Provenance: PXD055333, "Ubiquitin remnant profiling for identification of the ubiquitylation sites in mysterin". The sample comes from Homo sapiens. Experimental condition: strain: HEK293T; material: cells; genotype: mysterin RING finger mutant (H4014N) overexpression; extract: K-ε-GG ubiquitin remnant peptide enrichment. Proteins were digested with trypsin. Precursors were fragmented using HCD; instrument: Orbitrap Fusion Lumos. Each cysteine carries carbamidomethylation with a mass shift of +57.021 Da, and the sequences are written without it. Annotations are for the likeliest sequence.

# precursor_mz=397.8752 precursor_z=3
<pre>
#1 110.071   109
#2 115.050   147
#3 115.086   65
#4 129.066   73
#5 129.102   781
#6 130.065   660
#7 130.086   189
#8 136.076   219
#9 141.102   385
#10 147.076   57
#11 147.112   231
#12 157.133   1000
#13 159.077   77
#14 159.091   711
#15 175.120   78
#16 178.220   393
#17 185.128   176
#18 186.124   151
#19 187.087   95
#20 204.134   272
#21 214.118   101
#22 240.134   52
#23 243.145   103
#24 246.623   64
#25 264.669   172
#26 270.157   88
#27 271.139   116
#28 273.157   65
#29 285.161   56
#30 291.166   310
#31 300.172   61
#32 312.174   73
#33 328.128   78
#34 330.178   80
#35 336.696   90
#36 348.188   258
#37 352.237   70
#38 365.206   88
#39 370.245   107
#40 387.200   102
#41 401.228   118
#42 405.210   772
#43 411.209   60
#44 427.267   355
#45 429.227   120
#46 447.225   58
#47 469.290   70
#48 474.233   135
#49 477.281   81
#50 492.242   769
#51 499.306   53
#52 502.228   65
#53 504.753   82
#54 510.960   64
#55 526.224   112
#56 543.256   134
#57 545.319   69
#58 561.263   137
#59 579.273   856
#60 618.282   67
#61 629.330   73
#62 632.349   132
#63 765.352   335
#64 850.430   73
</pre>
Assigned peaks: {"y1": 147.112, "y2": 204.134, "y3": 291.166, "y4": 348.188, "y5": 405.210, "y6": 492.242, "y6^2": 246.623, "y7": 579.273, "y8": 765.352, "b2": 185.128, "b3": 427.267, "y1-H2O": 129.102, "y1-NH3": 130.086, "y2-H2O": 186.124, "y3-H2O": 273.157, "y4-H2O": 330.178, "y5-H2O": 387.200, "y6-H2O": 474.233, "y7-H2O": 561.263, "a2": 157.133, "GG internal": 115.050, "K[GG]W-CO internal": 401.228, "K[GG]W internal": 429.227, "immonium W": 159.091}
Match: ALK[GG]WSSGGSGK
Assignment confidence: 0.99
PTMs: a diglycine remnant of ubiquitin on K3 | Theoretical neutral mass: 1190.6044 Da | Mass error: -0.5 ppm | Intensity explained: 64% | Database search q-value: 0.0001 | Order not fixed by the main ion series: A1-L2